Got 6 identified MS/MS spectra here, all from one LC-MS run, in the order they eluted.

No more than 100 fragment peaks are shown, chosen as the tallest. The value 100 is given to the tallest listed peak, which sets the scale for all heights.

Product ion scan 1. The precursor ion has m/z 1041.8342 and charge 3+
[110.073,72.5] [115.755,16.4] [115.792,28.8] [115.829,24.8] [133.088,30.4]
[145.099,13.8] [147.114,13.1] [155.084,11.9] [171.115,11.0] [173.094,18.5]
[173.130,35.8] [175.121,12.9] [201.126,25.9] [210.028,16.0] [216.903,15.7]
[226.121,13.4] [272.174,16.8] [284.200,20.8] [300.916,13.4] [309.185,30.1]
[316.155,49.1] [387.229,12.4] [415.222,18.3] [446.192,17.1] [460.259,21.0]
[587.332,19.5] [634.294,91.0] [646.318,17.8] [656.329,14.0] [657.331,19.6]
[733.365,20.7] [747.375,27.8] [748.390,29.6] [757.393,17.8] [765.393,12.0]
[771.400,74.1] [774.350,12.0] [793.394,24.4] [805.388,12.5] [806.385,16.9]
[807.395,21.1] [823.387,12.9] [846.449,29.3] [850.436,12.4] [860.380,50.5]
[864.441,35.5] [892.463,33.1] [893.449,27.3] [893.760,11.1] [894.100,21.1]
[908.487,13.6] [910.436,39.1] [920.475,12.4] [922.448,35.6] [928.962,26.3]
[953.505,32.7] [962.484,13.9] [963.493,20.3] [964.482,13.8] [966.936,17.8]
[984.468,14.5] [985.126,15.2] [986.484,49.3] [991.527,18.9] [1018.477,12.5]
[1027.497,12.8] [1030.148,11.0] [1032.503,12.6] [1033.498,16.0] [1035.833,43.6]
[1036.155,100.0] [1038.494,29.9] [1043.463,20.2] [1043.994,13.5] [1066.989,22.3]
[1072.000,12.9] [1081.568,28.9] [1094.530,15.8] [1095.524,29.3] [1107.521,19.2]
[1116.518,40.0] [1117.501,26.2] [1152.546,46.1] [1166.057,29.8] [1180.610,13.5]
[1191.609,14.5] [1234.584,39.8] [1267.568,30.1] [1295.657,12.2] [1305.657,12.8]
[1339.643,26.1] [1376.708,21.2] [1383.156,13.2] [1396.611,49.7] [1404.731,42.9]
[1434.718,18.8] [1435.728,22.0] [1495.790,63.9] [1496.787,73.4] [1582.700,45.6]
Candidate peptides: {"ATADSPIHVVAENVHWEDNGAYTGETSPR": "confident, 99%"}
Explained intensity: 53%
Protein: Triosephosphate isomerase (tpiA, A0AB35G0L4)
Assignments: 175.12 = y1, 272.17 = y2, 460.26 = y4, 646.32 = y6, 747.38 = y7, 910.44 = y8, 1038.49 = y10, 1152.55 = y11, 1267.57 = y12, 634.29 = y12++, 1396.61 = y13, 1582.70 = y14, 860.38 = y15++, 966.94 = y17++, 1066.99 = y19++, 1116.52 = y20++, 1166.06 = y21++, 1234.58 = y22++, 1339.64 = y24++, 1383.16 = y25++, 984.47 = y27+++, 173.09 = b2, 446.19 = b5, 656.33 = b7, 793.39 = b8, 892.46 = b9, 991.53 = b10, 1191.61 = b12, 1305.66 = b13, 1404.73 = b14, 771.40 = b15++, 864.44 = b16++, 928.96 = b17++, 986.48 = b18++, 1072.00 = b20++, 1107.52 = b21++, 155.08 = b2-H2O, 226.12 = b3-H2O, 145.10 = a2, 765.39 = a8, 1035.83 = p-H2O+++, 1036.16 = p-NH3+++, 171.12 = int. VA, 110.07 = imm(H)

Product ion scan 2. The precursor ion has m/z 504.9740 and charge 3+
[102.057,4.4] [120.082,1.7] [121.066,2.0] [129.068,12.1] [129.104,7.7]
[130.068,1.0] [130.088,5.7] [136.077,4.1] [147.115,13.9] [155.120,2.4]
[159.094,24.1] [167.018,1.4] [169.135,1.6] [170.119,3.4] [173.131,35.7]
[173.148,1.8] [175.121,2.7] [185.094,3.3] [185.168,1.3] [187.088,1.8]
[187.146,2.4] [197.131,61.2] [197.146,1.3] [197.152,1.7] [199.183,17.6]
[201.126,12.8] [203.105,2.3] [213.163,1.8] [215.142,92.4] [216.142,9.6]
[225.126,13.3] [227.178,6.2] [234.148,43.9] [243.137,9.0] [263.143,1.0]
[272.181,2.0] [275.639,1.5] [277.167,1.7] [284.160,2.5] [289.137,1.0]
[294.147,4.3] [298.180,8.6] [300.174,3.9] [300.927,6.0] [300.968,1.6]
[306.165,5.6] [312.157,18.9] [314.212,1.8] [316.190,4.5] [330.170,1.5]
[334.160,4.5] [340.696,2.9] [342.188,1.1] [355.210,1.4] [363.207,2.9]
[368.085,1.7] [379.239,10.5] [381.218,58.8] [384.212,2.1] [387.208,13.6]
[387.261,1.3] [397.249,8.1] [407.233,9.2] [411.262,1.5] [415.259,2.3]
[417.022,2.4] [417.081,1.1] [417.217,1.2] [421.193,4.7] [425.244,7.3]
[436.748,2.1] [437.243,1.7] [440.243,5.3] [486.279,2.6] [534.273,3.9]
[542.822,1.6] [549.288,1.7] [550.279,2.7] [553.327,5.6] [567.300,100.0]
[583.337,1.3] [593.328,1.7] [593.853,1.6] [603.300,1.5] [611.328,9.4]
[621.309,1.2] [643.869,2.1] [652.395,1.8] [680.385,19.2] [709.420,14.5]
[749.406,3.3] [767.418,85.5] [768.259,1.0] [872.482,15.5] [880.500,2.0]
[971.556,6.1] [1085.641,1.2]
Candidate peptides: {"LLTTLVYGVIQHR": "fairly confident, 90%"}
Explained intensity: 10%
Assignments: 175.12 = y1, 440.24 = y3, 553.33 = y4, 277.17 = y4++, 652.40 = y5, 709.42 = y6, 355.21 = y6++, 872.48 = y7, 436.75 = y7++, 971.56 = y8, 486.28 = y8++, 542.82 = y9++, 643.87 = y11++, 227.18 = b2, 411.26 = b4-H2O, 199.18 = a2, 136.08 = imm(Y)
Probably co-isolated: EISLWFSK/2 at m/z 505.28, with 147.12 = y1, 234.15 = y2, 243.14 = b2, 330.17 = b3, 381.22 = y3, 567.30 = y4, 680.39 = y5, 767.42 = y6, 880.50 = y7

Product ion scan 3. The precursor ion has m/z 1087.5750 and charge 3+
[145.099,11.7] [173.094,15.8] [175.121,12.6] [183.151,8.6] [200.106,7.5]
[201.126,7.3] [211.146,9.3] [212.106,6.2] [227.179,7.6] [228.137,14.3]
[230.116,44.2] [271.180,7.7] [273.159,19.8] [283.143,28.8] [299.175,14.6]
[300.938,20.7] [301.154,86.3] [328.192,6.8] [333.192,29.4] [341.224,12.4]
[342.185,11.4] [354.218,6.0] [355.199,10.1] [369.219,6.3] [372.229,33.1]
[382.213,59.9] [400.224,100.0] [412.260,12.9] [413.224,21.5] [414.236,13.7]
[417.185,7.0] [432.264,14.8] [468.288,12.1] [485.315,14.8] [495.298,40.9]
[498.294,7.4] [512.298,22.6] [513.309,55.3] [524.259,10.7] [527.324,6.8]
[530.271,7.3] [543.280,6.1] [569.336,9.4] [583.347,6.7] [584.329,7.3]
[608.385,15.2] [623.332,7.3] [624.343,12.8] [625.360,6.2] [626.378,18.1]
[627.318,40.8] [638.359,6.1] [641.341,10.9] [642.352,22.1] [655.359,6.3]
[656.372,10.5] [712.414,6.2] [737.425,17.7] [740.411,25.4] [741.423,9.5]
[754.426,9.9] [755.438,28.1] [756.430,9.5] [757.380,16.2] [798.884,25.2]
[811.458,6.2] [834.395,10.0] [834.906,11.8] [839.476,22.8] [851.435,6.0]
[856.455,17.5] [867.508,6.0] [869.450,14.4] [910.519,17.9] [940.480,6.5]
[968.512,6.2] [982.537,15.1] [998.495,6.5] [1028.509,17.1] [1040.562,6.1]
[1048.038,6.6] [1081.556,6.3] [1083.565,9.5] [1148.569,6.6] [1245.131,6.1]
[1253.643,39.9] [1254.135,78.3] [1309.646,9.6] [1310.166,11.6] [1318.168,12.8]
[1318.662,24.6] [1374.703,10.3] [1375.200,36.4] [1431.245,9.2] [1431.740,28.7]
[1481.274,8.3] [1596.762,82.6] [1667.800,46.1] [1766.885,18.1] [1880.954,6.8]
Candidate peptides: {"TAGAVILEPIMAVDIVAPEDNLGDVMGHVSAR": "confident, 99%"}
Explained intensity: 67%
Assignments: 175.12 = y1, 333.19 = y3, 432.26 = y4, 757.38 = y7, 856.46 = y8, 1028.51 = y10, 1596.76 = y15, 798.88 = y15++, 1667.80 = y16, 834.40 = y16++, 940.48 = y18++, 1148.57 = y22++, 1253.64 = y24++, 1318.17 = y25++, 1374.70 = y26++, 1431.25 = y27++, 173.09 = b2, 230.12 = b3, 301.15 = b4, 400.22 = b5, 513.31 = b6, 755.44 = b8, 1245.13 = y24-NH3++, 1309.65 = y25-NH3++, 212.11 = b3-H2O, 283.14 = b4-H2O, 382.21 = b5-H2O, 495.30 = b6-H2O, 608.39 = b7-H2O, 737.43 = b8-H2O, 145.10 = a2, 273.16 = a4, 372.23 = a5, 485.32 = a6, 183.15 = int. PI-CO, 200.11 = int. AGA, 211.15 = int. PI, 227.18 = int. IL, 228.14 = int. NL, 299.18 = int. AGAV, 328.19 = int. VDI, 341.22 = int. GAVI, 413.22 = int. PIMA, 417.19 = int. MAVD, 512.30 = int. PIMAV, 1254.14 = y24++ iso1, 1318.66 = y25++ iso1, 1431.74 = y27++ iso1

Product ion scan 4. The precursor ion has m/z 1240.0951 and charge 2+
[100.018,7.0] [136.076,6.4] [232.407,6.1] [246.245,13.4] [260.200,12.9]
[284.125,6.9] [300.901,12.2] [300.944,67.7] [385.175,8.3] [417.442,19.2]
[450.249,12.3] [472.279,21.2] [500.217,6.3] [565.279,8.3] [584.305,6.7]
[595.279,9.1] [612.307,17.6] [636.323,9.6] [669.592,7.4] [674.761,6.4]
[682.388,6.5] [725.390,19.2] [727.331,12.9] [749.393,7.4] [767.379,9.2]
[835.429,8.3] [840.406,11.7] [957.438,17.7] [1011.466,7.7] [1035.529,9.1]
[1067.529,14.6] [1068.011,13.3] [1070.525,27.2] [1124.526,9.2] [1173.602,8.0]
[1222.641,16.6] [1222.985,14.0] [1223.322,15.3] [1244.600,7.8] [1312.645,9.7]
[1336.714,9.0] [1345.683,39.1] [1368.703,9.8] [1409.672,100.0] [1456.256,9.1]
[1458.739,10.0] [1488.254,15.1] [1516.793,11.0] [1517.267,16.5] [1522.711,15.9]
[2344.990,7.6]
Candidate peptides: {"VMDPGETNLLPGMLM(ox)DIADFQR": "fairly confident, 85%"}
Explained intensity: 37%
Protein: DNA-directed RNA polymerase subunit beta' (rpoC, A0AB35G0Q7)
Assignments: 450.25 = y3, 565.28 = y4, 636.32 = y5, 749.39 = y6, 1011.47 = y8, 1124.53 = y9, 1409.67 = y12, 1522.71 = y13, 1067.53 = y19++, 500.22 = b5, 957.44 = b9, 1070.53 = b10, 1035.53 = y19-CH4SO++, 284.13 = int. PGE, 385.18 = int. PGET, 612.31 = int. PGETNL

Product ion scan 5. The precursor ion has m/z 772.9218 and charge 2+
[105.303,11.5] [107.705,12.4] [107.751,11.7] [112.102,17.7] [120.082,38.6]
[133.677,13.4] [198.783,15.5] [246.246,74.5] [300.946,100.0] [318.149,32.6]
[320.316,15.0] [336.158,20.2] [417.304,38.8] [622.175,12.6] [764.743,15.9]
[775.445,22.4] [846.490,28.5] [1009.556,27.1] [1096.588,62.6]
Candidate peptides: {"TSFLSYAMSVIVAR": "fairly confident, 90%"}
Explained intensity: 37%
Assignments: 846.49 = y8, 1009.56 = y9, 1096.59 = y10, 336.16 = b3, 318.15 = b3-H2O, 120.08 = imm(F)

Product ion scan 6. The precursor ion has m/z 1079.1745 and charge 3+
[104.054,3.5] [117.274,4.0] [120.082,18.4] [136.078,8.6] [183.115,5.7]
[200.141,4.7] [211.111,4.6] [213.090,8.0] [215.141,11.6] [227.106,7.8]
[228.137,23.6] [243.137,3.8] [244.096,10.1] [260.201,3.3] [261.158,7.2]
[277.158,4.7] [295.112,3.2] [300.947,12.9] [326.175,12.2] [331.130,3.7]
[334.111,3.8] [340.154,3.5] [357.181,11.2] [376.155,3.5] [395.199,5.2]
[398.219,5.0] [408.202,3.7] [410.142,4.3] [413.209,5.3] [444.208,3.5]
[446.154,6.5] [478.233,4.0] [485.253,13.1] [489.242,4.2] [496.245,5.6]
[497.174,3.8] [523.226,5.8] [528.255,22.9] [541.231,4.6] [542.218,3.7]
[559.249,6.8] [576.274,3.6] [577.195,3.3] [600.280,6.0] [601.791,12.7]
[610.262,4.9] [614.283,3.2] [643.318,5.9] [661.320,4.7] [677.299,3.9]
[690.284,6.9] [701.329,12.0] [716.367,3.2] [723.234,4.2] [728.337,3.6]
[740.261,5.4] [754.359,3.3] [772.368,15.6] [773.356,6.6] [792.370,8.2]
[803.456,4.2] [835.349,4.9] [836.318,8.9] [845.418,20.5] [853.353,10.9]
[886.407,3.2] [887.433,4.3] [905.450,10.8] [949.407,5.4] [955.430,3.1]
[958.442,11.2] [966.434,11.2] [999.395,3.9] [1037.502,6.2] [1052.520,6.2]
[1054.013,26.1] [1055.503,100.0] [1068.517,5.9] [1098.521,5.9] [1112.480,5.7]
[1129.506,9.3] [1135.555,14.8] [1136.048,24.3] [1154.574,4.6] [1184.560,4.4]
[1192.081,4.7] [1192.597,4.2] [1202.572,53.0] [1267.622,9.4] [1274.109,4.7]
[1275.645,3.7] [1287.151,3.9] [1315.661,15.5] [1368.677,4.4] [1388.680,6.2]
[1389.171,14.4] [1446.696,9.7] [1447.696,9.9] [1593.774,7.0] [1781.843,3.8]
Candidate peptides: {"INESDMYLYPDLSTFMIFPWATDSHGGK": "confident, 99%"}
Explained intensity: 72%
Protein: Glutamine synthetase (glnA, A0AB35FXQ4)
Assignments: 261.16 = y3, 398.22 = y4, 485.25 = y5, 600.28 = y6, 701.33 = y7, 772.37 = y8, 958.44 = y9, 1055.50 = y10, 528.26 = y10++, 1202.57 = y11, 601.79 = y11++, 1315.66 = y12, 1446.70 = y13, 1593.77 = y14, 1781.84 = y16, 1054.01 = y19++, 1135.56 = y20++, 1192.08 = y21++, 228.14 = b2, 357.18 = b3, 444.21 = b4, 559.25 = b5, 690.28 = b6, 853.35 = b7, 966.43 = b8, 1129.51 = b9, 754.36 = y8-H2O, 1037.50 = y10-H2O, 1184.56 = y11-H2O, 211.11 = b2-NH3, 340.15 = b3-NH3, 541.23 = b5-H2O, 542.22 = b5-NH3, 835.35 = b7-H2O, 836.32 = b7-NH3, 949.41 = b8-NH3, 1112.48 = b9-NH3, 200.14 = a2, 213.09 = int. PD, 244.10 = int. NE, 277.16 = int. YL, 295.11 = int. MY, 326.18 = int. PDL, 331.13 = int. NES, 334.11 = int. SDM, 376.16 = int. YPD, 408.20 = int. MYL, 410.14 = int. DMY, 413.21 = int. PDLS, 446.15 = int. NESD, 489.24 = int. LYPD, 497.17 = int. SDMY, 523.23 = int. DMYL, 104.05 = imm(M), 120.08 = imm(F), 136.08 = imm(Y), 1136.05 = y20++ iso1, 1447.70 = y13 iso1

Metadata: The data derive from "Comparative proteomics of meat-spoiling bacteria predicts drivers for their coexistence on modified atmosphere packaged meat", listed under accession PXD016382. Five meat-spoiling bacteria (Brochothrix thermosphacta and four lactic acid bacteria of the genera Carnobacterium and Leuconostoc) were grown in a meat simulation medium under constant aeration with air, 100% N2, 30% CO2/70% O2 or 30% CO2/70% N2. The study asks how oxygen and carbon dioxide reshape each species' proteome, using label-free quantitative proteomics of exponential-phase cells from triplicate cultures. Sample details: material: bacterial cells; medium: meat simulation medium; time: exponential growth phase. Proteins were proteolysed with trypsin. Acquisition details: instrument Q Exactive HF-X, fragmentation HCD.